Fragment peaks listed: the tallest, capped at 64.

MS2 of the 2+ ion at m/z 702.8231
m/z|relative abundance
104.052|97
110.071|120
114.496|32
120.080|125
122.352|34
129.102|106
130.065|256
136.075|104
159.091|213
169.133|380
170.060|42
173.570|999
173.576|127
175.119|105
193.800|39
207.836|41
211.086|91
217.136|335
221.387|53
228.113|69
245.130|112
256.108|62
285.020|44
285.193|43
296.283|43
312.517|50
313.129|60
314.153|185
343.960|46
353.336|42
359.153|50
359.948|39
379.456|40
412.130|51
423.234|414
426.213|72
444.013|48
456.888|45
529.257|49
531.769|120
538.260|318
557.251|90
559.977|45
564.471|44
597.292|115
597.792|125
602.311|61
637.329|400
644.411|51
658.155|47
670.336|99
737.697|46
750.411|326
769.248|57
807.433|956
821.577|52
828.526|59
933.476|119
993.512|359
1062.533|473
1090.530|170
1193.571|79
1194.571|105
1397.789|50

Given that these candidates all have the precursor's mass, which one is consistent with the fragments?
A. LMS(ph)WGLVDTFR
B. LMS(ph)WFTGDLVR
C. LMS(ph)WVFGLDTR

A = LMS(ph)WGLVDTFR. Counting the matched b and y ions gives 9 for A, 5 for B and 5 for C.

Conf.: high
Explained peaks:
104.05,immonium M
120.08,immonium F
159.09,immonium W
175.12,y1
217.14,a2
245.13,b2
314.15,b3-98
412.13,b3
423.23,y3
531.77,y9-98^2
538.26,y4
557.25,b5-98
597.29,y10-98^2
597.79,y10-98^2 iso1
637.33,y5
670.34,b6-98
750.41,y6
807.43,y7
993.51,y8
1062.53,y9-98
1193.57,y10-98
1194.57,y10-98 iso1